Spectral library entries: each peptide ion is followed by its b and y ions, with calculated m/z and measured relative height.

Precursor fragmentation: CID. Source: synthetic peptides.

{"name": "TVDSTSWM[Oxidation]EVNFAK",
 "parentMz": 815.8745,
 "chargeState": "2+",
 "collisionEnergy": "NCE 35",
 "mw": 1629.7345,
 "Mz": [707.37, 1040.49, 479.26, 765.35, 715.82, 777.34, 1127.52, 854.41, 1484.64, 1430.63, 1152.49, 1228.57, 1413.60, 578.33, 1053.42, 1266.53, 658.30, 924.38, 1315.60, 564.26, 403.18, 316.15, 365.22, 591.26, 504.23],
 "intensity": [100, 85, 63, 62, 55, 53, 53, 45, 34, 30, 29, 28, 24, 22, 21, 19, 16, 16, 15, 14, 14, 12, 12, 10, 9],
 "assignment": ["y6", "y8", "y4", "y13^2+", "y12^2+", "b7", "y9", "y7", "b13", "y12", "b10", "y10", "b12", "y5", "b9", "b11", "y11^2+", "b8", "y11", "y9^2+", "b4", "b3", "y3", "b6", "b5"]}

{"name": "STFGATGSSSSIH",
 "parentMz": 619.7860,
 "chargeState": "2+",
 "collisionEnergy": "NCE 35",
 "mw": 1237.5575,
 "Mz": [525.75, 775.36, 674.31, 903.42, 530.26, 1050.49, 443.22, 464.21, 565.26, 846.40, 709.32, 356.19, 796.35, 883.38, 1083.50, 576.27, 269.16, 393.18, 189.09, 336.16, 423.70, 452.21],
 "intensity": [100, 89, 59, 31, 24, 24, 19, 19, 18, 12, 8, 8, 7, 7, 5, 5, 3, 2, 1, 1, 1, 1],
 "assignment": ["y11^2+", "y8", "y7", "y10", "y5", "y11", "y4", "b5", "b6", "y9", "b8", "y3", "b9", "b10", "b12", "y12^2+", "y2", "b4", "b2", "b3", "y9^2+", "y10^2+"]}

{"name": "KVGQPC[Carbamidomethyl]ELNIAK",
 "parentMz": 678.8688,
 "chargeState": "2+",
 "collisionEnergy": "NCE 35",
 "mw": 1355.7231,
 "Mz": [944.49, 1129.57, 670.33, 1139.59, 1210.62, 1228.64, 799.38, 1026.50, 558.36, 413.25, 614.82, 218.15, 570.30, 912.46, 445.28, 331.23, 847.43, 513.76, 472.75, 285.19, 228.17, 1072.55, 687.40, 605.82, 536.78, 510.30, 424.22, 565.29, 456.73, 400.19],
 "intensity": [100, 41, 36, 21, 21, 19, 11, 10, 10, 10, 7, 7, 7, 7, 5, 4, 4, 4, 4, 3, 3, 2, 2, 1, 1, 1, 1, 1, 1, 1],
 "assignment": ["y8", "y10", "b6", "b10", "b11", "y11", "b7", "b9", "y5", "b4", "y11^2+", "y2", "b10^2+", "b8", "y4", "y3", "y7", "b9^2+", "y8^2+", "b3", "b2", "y9", "y6", "b11^2+", "y9^2+", "b5", "y7^2+", "y10^2+", "b8^2+", "b7^2+"]}

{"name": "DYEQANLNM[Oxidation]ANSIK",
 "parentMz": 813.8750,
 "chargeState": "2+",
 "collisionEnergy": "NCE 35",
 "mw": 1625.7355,
 "Mz": [793.39, 1020.51, 1091.55, 834.36, 607.24, 906.47, 674.83, 610.31, 679.34, 532.31, 1480.64, 347.23, 1219.61, 461.27, 1280.52, 721.28, 1166.48, 1095.44, 408.14, 536.20, 1367.55, 279.10, 948.41, 756.36, 260.20, 1348.65, 546.28, 510.76, 397.20],
 "intensity": [100, 90, 53, 42, 40, 37, 27, 24, 21, 20, 20, 18, 16, 16, 15, 14, 12, 11, 11, 9, 7, 6, 6, 4, 3, 2, 2, 1, 1],
 "assignment": ["y7", "y9", "y10", "b7", "b5", "y8", "y12^2+", "y11^2+", "y6", "y5", "b13", "y3", "y11", "y4", "b11", "b6", "b10", "b9", "b3", "b4", "b12", "b2", "b8", "y13^2+", "y2", "y12", "y10^2+", "y9^2+", "y7^2+"]}

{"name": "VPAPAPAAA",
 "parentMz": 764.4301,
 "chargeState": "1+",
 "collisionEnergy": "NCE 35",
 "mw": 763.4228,
 "Mz": [497.27, 436.26, 329.18, 675.38, 568.31, 604.35, 665.36, 268.17, 365.22, 400.22, 533.31, 232.13],
 "intensity": [100, 53, 53, 52, 29, 28, 20, 6, 4, 3, 3, 1],
 "assignment": ["y6", "b5", "y4", "b8", "y7", "b7", "y8", "b3", "b4", "y5", "b6", "y3"]}

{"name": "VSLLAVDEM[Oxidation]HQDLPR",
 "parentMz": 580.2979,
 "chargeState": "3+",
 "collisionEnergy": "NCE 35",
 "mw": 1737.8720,
 "Mz": [663.81, 720.35, 628.29, 628.34, 776.89, 820.41, 385.26, 484.31, 413.28, 300.19, 521.24, 456.72, 698.41, 500.28, 827.45, 556.28, 187.11, 782.89, 383.20, 620.31, 272.17, 765.40, 734.36, 175.12, 974.49, 912.44, 250.65, 1111.55],
 "intensity": [100, 63, 61, 61, 55, 16, 14, 13, 11, 6, 6, 5, 4, 3, 3, 3, 3, 2, 2, 2, 2, 2, 2, 2, 1, 1, 1, 1],
 "assignment": ["y11^2+", "y12^2+", "y10^2+", "y5", "y13^2+", "y14^2+", "y3", "b5", "b4", "b3", "y8^2+", "y7^2+", "b7", "y4", "b8", "b10^2+", "b2", "b14^2+", "y6^2+", "b11^2+", "y2", "y6", "b13^2+", "y1", "b9", "y7", "y4^2+", "b10"]}

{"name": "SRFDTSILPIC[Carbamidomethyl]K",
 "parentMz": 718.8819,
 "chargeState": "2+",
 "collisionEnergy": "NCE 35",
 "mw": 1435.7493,
 "Mz": [920.48, 517.28, 1130.62, 307.14, 506.24, 807.40, 931.53, 630.36, 1290.65, 675.37, 694.32, 509.27, 1193.62, 830.48, 645.83, 420.23, 1046.56, 460.75, 607.28, 597.32, 523.78, 565.81, 1017.54, 743.45, 372.23, 244.14, 391.21, 404.20, 466.27, 1349.72],
 "intensity": [100, 66, 27, 23, 20, 17, 15, 14, 6, 6, 4, 4, 4, 2, 2, 2, 2, 2, 2, 1, 1, 1, 1, 1, 1, 1, 1, 1, 1, 1],
 "assignment": ["b8", "y4", "b10", "y2", "b4", "b7", "y8", "y5", "b11", "y11^2+", "b6", "b9^2+", "y10", "y7", "b11^2+", "y3", "y9", "b8^2+", "b5", "y10^2+", "y9^2+", "b10^2+", "b9", "y6", "y6^2+", "b2", "b3", "b7^2+", "y8^2+", "y11"]}

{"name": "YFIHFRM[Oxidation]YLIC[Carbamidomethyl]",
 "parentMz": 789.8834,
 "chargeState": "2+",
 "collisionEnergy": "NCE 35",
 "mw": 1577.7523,
 "Mz": [700.86, 644.32, 587.78, 578.28, 1287.63, 1018.48, 634.82, 1400.72, 1155.54, 708.35, 708.35, 871.42, 292.13, 1174.55, 311.14, 561.28, 864.45, 715.32, 506.25, 1011.49, 1268.63, 432.73, 568.28, 424.22, 405.22, 354.68, 436.21],
 "intensity": [100, 78, 18, 14, 14, 11, 10, 9, 9, 7, 7, 6, 5, 5, 4, 4, 3, 2, 2, 2, 2, 1, 1, 1, 1, 1, 1],
 "assignment": ["b10^2+", "b9^2+", "b8^2+", "y8^2+", "b9", "y7", "y9^2+", "b10", "y8", "b5", "y10^2+", "y6", "y2", "b8", "b2", "b4", "b6", "y5", "b7^2+", "b7", "y9", "b6^2+", "y4", "b3", "y3", "b5^2+", "y6^2+"]}

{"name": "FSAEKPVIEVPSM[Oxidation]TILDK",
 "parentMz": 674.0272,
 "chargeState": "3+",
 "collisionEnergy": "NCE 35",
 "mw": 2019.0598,
 "Mz": [920.48, 460.74, 550.80, 1001.53, 1100.60, 501.27, 510.28, 893.49, 823.42, 823.43, 937.48, 1019.54, 872.49, 563.28, 879.97, 599.33, 631.34, 574.80, 435.19, 736.39, 937.00, 375.22, 759.40, 1148.59, 235.11, 262.14, 793.45, 857.97, 436.75, 729.40, 488.31, 716.36, 660.34, 766.89, 412.22, 306.14, 282.14, 380.21, 1261.67, 295.18, 1431.72, 1197.65, 1457.79, 1284.68],
 "intensity": [100, 72, 67, 31, 29, 24, 21, 15, 10, 10, 7, 6, 6, 4, 4, 4, 4, 3, 3, 3, 3, 3, 3, 2, 2, 2, 2, 2, 2, 1, 1, 1, 1, 1, 1, 1, 1, 1, 1, 1, 1, 1, 1, 1],
 "assignment": ["y8", "y8^2+", "b10^2+", "b9", "b10", "b9^2+", "y9^2+", "y16^2+", "y7", "b15^2+", "b17^2+", "y9", "b8", "b5", "b16^2+", "b11^2+", "y11^2+", "y10^2+", "b4", "y6", "y17^2+", "y3", "b7", "y10", "b2", "y2", "y14^2+", "y15^2+", "b8^2+", "y13^2+", "y4", "b13^2+", "b6", "b14^2+", "y7^2+", "b3", "b5^2+", "b7^2+", "y11", "y5^2+", "b13", "b11", "y13", "b12"]}

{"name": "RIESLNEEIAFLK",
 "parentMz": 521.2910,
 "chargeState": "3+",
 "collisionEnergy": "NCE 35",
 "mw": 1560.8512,
 "Mz": [478.30, 486.24, 486.27, 591.39, 599.35, 542.79, 720.43, 421.72, 482.26, 708.38, 407.27, 651.84, 578.30, 849.47, 713.39, 425.24, 399.24, 260.20, 357.20, 971.48, 842.44, 963.51, 300.18, 296.20, 360.72, 582.32, 538.80, 270.19, 703.38, 1155.60, 646.84, 1302.67, 147.11, 1084.56, 200.12, 239.65, 1163.63, 1076.60],
 "intensity": [100, 89, 89, 79, 64, 57, 47, 42, 42, 36, 36, 30, 27, 27, 26, 20, 17, 14, 14, 13, 12, 9, 9, 8, 4, 3, 3, 2, 1, 1, 1, 1, 1, 1, 1, 1, 1, 1],
 "assignment": ["y4", "b8^2+", "b4", "y5", "b5", "b9^2+", "y6", "b7^2+", "y8^2+", "b12^2+", "y3", "b11^2+", "b10^2+", "y7", "b6", "y7^2+", "b3", "y2", "b6^2+", "b8", "b7", "y8", "b5^2+", "y5^2+", "y6^2+", "y10^2+", "y9^2+", "b2", "y12^2+", "b10", "y11^2+", "b11", "y1", "b9", "b3^2+", "y4^2+", "y10", "y9"]}

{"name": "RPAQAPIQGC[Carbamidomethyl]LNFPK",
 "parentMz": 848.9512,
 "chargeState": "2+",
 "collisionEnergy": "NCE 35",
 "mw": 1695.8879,
 "Mz": [1453.74, 727.37, 1306.67, 862.49, 734.43, 835.41, 653.84, 1192.63, 524.29, 1079.54, 391.23, 538.78, 540.27, 1173.61, 919.51, 963.47, 778.39, 596.82, 775.90, 1244.65, 453.26, 1540.79, 618.36, 244.17, 505.28, 1443.74, 1076.56, 1550.79, 621.35, 770.90, 587.31, 325.20, 254.16, 722.37, 482.24, 460.26, 1372.70, 431.75],
 "intensity": [100, 53, 34, 25, 21, 21, 20, 19, 15, 12, 11, 11, 10, 10, 9, 9, 9, 8, 8, 8, 8, 8, 7, 6, 6, 4, 3, 3, 2, 2, 2, 2, 2, 2, 2, 1, 1, 1],
 "assignment": ["b13", "b13^2+", "b12", "b8", "b7", "y7", "b12^2+", "b11", "b5", "b10", "y3", "y9^2+", "b10^2+", "y10", "b9", "y8", "y6", "b11^2+", "b14^2+", "y11", "b4", "y14", "y5", "y2", "y4", "y13", "y9", "b14", "b6", "y14^2+", "y10^2+", "b3", "b2", "y13^2+", "y8^2+", "b9^2+", "y12", "b8^2+"]}